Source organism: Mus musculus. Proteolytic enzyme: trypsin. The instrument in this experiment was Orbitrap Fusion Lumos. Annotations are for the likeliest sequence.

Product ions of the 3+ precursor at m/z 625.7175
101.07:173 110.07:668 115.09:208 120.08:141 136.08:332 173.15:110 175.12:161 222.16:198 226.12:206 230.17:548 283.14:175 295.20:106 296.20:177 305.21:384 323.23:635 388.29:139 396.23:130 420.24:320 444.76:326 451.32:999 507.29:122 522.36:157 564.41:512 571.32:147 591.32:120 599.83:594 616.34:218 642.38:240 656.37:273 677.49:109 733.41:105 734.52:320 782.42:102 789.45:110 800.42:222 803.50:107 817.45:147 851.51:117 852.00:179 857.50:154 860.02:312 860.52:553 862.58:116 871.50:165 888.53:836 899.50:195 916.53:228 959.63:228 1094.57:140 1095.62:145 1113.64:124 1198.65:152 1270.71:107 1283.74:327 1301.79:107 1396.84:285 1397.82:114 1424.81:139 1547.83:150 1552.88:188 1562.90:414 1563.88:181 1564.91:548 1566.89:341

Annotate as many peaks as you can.
451.32 -> y1, 564.41 -> y2, 677.49 -> y3, 734.52 -> y4, 862.58 -> y5, 959.63 -> y6, 420.24 -> b1, 817.45 -> b5, 916.53 -> b6, 507.29 -> b7^2, 571.32 -> b8^2, 1198.65 -> b9, 599.83 -> b9^2, 656.37 -> b10^2, 1424.81 -> b11, 616.34 -> b3-17, 800.42 -> b5-17, 899.50 -> b6-17, 591.32 -> b9-17^2, 789.45 -> a5, 888.53 -> a6, 283.14 -> int(PQG), 396.23 -> int(PQGL), 101.07 -> imm. Q, 305.21 -> cleaved tag

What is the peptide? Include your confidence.
[TMTpro]-DRGPSVPQGLLK[TMTpro]
Confidence: 0.99
Could also be: -